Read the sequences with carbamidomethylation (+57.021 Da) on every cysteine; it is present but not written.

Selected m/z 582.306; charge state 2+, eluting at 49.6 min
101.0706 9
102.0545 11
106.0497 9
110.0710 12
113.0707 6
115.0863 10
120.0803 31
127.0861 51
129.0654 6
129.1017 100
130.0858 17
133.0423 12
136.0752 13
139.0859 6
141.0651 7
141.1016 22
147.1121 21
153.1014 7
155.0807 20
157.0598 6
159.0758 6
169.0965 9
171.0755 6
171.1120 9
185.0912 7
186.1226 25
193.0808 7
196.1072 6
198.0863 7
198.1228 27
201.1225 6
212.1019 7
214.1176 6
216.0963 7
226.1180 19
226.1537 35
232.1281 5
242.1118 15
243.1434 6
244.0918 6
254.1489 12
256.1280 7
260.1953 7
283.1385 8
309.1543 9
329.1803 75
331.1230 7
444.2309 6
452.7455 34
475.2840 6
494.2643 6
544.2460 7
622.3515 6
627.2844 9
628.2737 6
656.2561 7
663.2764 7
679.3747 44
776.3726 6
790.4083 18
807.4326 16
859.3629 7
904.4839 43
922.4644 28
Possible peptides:
1. ASTPQGFNTLK (0.99)
Modified residues: none | Calculated monoisotopic mass: 1162.5982 Da | Explained intensity: 50% | Backbone bonds with an ion: 8 of 10 | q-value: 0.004 | Source protein: General stress protein 13 (yugI, P80870) | Species: Bacillus subtilis | Observed mass: 1162.597 Da | Cleavage: one end was not made by the enzyme | Residues the ladder does not order: A1-S2, N8-T9
Peak annotations: 129.1017 y1-H2O; 329.1803 NTL internal; 679.3747 y6; 904.4839 y8; 452.7455 y8++; 120.0803 imm F; 147.1121 y1; 790.4083 y7-NH3; 130.0858 y1-NH3; 807.4326 y7; 242.1118 b3-H2O; 101.0706 imm Q; 283.1385 PQG internal; 141.0651 b2-H2O; 260.1953 y2; 544.2460 PQGFN internal; 444.2309 y8-NH3++; 475.2840 y4; 159.0758 b2; 494.2643 y9-H2O++; 622.3515 y5; 232.1281 a3

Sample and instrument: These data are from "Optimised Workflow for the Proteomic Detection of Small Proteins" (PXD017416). Derived from Bacillus subtilis subsp. subtilis str. 168. Sample details: strain: 168 trp+; material: cells (intracellular proteins); extract: Lys-C digest; method: Q Exactive, HCD. Fragmentation: HCD.